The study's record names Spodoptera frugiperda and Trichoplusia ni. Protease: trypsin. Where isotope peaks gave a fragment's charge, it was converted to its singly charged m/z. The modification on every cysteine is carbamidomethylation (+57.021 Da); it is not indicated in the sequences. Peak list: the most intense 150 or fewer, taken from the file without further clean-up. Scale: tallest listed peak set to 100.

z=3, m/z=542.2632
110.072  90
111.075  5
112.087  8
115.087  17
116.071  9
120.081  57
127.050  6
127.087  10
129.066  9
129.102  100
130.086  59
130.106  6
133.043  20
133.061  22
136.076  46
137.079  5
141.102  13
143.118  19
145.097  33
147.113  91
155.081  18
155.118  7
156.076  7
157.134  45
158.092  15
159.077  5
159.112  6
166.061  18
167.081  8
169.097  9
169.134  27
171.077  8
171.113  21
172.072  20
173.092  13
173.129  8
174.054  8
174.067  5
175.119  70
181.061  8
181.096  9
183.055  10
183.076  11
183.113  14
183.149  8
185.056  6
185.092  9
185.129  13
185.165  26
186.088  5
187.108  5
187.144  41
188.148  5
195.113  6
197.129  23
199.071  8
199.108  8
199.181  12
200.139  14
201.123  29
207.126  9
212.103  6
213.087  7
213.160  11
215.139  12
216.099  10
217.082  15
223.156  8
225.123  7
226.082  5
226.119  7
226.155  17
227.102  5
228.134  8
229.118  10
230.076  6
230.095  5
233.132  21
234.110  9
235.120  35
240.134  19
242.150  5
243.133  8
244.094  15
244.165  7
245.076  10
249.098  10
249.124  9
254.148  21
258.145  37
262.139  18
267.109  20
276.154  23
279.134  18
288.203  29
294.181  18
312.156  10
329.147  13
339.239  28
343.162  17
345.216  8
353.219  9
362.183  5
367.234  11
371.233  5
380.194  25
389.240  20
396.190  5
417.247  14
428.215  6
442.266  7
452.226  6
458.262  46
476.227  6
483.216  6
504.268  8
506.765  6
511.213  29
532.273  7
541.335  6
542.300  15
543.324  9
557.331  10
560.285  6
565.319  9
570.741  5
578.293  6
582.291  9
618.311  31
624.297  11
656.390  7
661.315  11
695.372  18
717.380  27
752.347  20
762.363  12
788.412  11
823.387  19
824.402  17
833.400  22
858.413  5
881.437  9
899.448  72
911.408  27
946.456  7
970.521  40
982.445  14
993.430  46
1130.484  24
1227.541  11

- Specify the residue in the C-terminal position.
  Arginine, i.e. R.

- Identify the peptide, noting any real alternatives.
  {"LGNLPHCATEDELR": 0.99}

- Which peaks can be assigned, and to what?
  y1 175.12 | y2 288.20 | y3 417.25 | y4 532.27 | y5 661.32 | y6 762.36 | y7 833.40 | y8 993.43 | y9 1130.48 | y10 1227.54 | b2 171.11 | y1-NH3 158.09 | b9-H2O 946.46 | a2 143.12 | Imm-H 110.07 | Imm-R-NH3 112.09 | Imm-C(cam) 133.04 | Imm-H isotope 111.08

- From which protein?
  LOW QUALITY PROTEIN: ras GTPase-activating protein-binding protein 2 (LOC118269656, A0A9R0EDE3, Spodoptera frugiperda), residues 365 to 378 (shared; other genes: 1).

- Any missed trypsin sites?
  Count: 0.

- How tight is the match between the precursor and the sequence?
  The calculated m/z is 542.2631, so the error is +0.2 ppm.